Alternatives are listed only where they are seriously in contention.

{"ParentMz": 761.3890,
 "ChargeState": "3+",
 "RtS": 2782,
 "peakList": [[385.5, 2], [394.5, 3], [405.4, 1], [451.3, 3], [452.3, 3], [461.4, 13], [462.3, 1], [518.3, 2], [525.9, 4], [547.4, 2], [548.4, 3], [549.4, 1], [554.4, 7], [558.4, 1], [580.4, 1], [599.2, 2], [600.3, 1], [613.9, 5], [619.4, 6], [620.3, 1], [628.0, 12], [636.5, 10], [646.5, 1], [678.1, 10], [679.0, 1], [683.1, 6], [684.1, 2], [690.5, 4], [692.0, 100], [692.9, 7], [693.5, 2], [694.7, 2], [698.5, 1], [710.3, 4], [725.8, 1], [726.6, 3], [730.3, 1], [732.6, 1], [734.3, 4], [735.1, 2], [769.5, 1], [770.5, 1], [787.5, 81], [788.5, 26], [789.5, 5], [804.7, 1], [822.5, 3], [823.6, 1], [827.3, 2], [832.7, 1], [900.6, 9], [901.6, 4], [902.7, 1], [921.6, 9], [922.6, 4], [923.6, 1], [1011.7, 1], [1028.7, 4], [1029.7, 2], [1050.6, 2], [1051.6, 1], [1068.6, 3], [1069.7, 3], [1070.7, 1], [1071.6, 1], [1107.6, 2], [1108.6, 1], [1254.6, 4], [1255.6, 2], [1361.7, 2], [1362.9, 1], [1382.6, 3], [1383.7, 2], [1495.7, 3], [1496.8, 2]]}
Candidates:
  [iTRAQ8plex]-REESDEGFQIPATITER 99%
Explained intensity: 67% | Cleavages seen: 8 of 16 | Precursor neutral mass: 2281.145 Da | Order taken from the database: E2-D5, A12-R17
Marked peaks: b9²⁺ 692.0; y7 787.5; b1 461.4; b8²⁺ 628.0; b5 921.6; y8 900.6; b7²⁺ 554.4; b9-H2O²⁺ 683.1; b5+i 922.6; b6²⁺ 525.9; y6 690.5; y8+i 901.6; b8 1254.6; y9 1028.7; b10 1495.7; b9 1382.6; y7²⁺ 394.5; y9+i 1029.7; b6 1050.6; b8+i 1255.6; b7 1107.6; b10+i 1496.8; b9+i 1383.7; b1+i 462.3; b6+i 1051.6; b7+i 1108.6

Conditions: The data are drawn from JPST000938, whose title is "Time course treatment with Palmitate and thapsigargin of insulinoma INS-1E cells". Species sampled: Rattus rattus. Sample details: material: INS-1E insulinoma cells; strain: INS-1E. The proteins underwent trypsin digestion. Instrument: LTQ Orbitrap Velos (fragmentation by CID). Low-resolution MS/MS; allow 0.5 m/z on fragment masses.